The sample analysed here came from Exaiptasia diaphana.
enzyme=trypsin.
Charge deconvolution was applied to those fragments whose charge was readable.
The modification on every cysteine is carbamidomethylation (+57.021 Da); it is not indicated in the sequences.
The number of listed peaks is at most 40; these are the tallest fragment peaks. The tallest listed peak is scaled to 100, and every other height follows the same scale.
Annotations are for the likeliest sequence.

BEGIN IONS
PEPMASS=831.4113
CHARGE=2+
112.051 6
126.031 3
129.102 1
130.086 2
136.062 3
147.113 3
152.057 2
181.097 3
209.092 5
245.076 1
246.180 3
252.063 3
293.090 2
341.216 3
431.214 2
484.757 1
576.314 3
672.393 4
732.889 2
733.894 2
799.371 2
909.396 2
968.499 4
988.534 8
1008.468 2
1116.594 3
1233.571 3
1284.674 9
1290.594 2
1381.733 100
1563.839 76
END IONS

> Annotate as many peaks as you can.
y1-H2O = 129.102; y1-NH3 = 130.086; y1 = 147.113; y2 = 246.180; b6-H3PO4 = 576.314; y6 = 672.393; y14-H3PO4^2 = 732.889; y9 = 988.534; y10 = 1116.594; y12 = 1284.674; y13 = 1381.733

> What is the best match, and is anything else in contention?
VT[Phospho]PPAQSQTPTEVVK - 0.99